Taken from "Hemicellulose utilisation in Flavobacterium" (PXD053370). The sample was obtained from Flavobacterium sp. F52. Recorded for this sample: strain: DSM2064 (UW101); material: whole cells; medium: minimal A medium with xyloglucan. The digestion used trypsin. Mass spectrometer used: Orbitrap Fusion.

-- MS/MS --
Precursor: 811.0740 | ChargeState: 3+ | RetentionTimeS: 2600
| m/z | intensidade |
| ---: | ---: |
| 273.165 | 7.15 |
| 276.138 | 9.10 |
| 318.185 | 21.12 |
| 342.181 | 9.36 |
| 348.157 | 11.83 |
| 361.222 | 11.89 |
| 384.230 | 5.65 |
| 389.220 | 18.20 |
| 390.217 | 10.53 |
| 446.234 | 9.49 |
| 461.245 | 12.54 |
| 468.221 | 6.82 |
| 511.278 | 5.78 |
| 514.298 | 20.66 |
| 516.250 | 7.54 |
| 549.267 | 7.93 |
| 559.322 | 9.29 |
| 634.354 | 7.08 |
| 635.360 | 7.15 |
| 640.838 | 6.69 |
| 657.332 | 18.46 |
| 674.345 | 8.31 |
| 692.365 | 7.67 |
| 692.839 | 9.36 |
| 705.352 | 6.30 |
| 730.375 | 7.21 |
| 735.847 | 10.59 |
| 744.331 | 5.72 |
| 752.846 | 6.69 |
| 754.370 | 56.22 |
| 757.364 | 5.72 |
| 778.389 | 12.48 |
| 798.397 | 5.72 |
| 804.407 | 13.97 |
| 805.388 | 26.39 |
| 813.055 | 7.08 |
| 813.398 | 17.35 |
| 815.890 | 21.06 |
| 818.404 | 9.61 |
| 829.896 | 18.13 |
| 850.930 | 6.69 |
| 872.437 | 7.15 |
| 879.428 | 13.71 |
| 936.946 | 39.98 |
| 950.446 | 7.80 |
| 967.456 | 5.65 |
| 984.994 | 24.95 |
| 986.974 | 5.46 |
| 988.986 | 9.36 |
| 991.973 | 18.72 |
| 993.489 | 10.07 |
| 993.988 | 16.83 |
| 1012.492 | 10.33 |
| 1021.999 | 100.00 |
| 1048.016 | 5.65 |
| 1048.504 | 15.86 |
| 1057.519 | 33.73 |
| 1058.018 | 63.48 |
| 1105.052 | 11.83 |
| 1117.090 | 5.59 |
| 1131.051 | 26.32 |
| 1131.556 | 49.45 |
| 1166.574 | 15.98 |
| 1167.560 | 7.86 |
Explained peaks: 829.896 (y14(2+)), 879.428 (y15(2+)), 936.946 (y16(2+)), 993.489 (y17(2+)), 1021.999 (y18(2+)), 1057.519 (y19(2+)), 705.352 (y19(3+)), 1131.051 (y20(2+)), 754.370 (y20(3+)), 1166.574 (y21(2+)), 318.185 (b3), 389.220 (b4), 446.234 (b5), 559.322 (b6), 674.345 (b7), 984.994 (y17-NH3(2+)), 1048.504 (y19-H2O(2+)), 361.222 (a4), 805.388 (parent-NH3(3+)), 993.988 (y17(2+)+i), 1058.018 (y19(2+)+i), 1131.556 (y20(2+)+i)
Peptide: VAFAGLDVFESEPKPEMAILMH, very likely, 90%
Mods: none; Intensity explained: 60%